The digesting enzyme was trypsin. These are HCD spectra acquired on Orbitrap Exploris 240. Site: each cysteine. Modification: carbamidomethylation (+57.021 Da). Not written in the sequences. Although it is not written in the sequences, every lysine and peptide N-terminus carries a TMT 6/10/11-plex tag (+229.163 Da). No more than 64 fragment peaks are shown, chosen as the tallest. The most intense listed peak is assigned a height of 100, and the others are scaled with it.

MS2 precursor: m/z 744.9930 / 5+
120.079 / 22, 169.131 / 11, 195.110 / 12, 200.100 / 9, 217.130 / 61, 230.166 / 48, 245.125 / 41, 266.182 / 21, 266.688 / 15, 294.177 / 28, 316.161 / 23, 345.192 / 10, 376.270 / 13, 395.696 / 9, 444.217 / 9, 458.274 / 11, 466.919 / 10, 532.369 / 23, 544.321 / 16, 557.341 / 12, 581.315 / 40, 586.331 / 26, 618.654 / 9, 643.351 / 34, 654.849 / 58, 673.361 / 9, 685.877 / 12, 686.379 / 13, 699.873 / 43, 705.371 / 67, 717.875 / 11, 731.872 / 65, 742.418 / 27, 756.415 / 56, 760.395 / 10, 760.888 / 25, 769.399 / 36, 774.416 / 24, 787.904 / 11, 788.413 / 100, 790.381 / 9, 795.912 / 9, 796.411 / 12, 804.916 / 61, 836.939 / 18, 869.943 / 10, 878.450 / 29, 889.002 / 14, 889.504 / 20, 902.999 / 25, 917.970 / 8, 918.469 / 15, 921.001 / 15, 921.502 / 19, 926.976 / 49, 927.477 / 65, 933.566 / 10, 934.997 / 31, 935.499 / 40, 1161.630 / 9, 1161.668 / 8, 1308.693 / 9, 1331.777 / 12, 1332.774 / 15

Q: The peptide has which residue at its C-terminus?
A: K, that is, lysine.

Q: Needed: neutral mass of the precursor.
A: 3719.929 Da = 5 × (m/z − 1.00728).

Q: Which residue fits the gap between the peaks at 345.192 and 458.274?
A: Here the gap is 113.082, a match for leucine or isoleucine (L/I) with its residue mass of 113.084.

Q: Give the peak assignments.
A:
ion	m/z
y1 +K	376.270
y2 +R	532.369
y2++	266.688
y8	1161.630
y8++	581.315
y9 +F	1308.693
y9++	654.849
y10++ +T	705.371
y11++ +Q	769.399
y12++ +A	804.916
y13++ +F	878.450
y14++ +P	926.976
b1 +D	345.192
b2 +L	458.274
b3 +Q	586.331
b4 +G	643.351
b5 +M(ox)	790.381
b9++	731.872
b10++ +L	788.413
b11++ +P	836.939
b13++ +PV	934.997
y11-H2O++	760.395
y11-NH3++	760.888
y12-H2O++	795.912
y12-NH3++	796.411
y13-NH3++	869.943
y14-H2O++	917.970
y14-NH3++	918.469
int PP	195.110
int AQ	200.100
int PF-CO	217.130
int PF	245.125
int PPV	294.177
int PFA	316.161
int PFAQ	444.217
int GEK	544.321
int EGEK	673.361
immonium F	120.079
whole tag	230.166
y14++ isotope	927.477
b13++ isotope	935.499

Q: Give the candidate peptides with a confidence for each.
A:
#1 DLQGM(ox)EGEKLPPVPFAQTFGTNLEDRK (very high, 99%)

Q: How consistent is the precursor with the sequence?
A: The calculated m/z comes out at 745.0033, for an error of -13.8 ppm.